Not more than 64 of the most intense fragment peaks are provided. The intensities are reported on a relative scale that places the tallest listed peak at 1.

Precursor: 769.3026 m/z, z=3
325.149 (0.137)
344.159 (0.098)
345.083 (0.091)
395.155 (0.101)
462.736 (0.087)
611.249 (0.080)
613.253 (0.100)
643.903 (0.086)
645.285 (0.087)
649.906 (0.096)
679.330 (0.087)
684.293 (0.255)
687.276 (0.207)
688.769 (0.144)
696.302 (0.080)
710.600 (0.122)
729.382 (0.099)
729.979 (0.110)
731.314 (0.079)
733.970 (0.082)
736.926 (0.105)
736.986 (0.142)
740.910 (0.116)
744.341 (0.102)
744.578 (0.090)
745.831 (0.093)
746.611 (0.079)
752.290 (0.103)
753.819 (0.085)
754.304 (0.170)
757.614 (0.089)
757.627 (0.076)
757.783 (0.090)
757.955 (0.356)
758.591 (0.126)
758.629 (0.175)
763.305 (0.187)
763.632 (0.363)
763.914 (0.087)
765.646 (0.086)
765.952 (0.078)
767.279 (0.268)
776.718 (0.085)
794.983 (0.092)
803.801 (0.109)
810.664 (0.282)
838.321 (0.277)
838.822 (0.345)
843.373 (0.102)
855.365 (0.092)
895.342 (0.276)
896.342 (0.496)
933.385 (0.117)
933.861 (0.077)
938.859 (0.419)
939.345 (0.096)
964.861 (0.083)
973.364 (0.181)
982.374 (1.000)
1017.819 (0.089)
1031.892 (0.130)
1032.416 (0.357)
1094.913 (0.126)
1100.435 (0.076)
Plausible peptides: {"ENVSSNAAC(+57.02)PDHT(+79.97)PTPNDDGK": "moderate", "ENVSSNAAC(+57.02)PDHTPT(+79.97)PNDDGK": "very weak"}
The doubt is over which residue is modified.
Source protein: Golgin subfamily A member 5 (GOLGA5, Q8TBA6)
Location: 200-220
Protein's organism: Homo sapiens
Precursor neutral mass: 2304.886 Da
Labelled peaks, taking the likeliest candidate: 645.285 = y6 | 843.373 = y8 | 687.276 = y12^2 | 767.279 = y13^2 | 838.321 = y15^2 | 895.342 = y16^2 | 938.859 = y17^2 | 982.374 = y18^2 | 1031.892 = y19^2 | 933.385 = b9 | 753.819 = y14-H3PO4^2 | 973.364 = y18-H2O^2 | 325.149 = b3-H2O | 613.253 = b6-H2O | 684.293 = b7-H2O | 763.305 = precursor-H2O^3 | 763.632 = precursor-NH3^3 | 838.822 = y15^2 M+1

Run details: In terms of species, the sample is from Homo sapiens. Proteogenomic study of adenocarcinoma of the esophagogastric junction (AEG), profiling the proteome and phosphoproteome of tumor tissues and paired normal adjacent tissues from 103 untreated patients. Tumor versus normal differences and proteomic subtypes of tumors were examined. The peptides come from proteins digested with trypsin. Mass spectrometer used: autoflex.